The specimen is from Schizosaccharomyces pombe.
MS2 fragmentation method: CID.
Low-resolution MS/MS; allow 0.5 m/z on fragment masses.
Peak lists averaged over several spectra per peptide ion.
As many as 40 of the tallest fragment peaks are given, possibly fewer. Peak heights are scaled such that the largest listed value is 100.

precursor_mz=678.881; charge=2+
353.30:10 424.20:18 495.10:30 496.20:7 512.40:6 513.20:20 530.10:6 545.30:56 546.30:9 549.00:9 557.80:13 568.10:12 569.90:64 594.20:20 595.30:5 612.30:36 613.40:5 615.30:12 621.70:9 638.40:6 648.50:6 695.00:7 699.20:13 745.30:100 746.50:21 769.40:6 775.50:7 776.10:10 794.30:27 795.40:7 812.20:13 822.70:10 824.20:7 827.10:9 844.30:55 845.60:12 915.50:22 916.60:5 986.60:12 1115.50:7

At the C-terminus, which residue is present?
That is lysine (K).

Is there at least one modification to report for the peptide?
No, there is none to report.

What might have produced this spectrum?
EIQAAVSIPVMAK - 99%

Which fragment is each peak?
545.30 y5, 745.30 y7 +SI, 844.30 y8 +V, 915.50 y9 +A, 986.60 y10 +A, 557.80 y11²⁺ +Q, 513.20 b5, 612.30 b6 +V, 699.20 b7 +S, 812.20 b8 +I, 549.00 y11-H2O²⁺, 353.30 b3-H2O, 424.20 b4-H2O, 495.10 b5-H2O, 594.20 b6-H2O, 794.30 b8-H2O, 546.30 y5 iso1, 613.40 b6 iso1, 916.60 y9 iso1

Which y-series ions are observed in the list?
y5, y7, y8, y9, y10 and y11.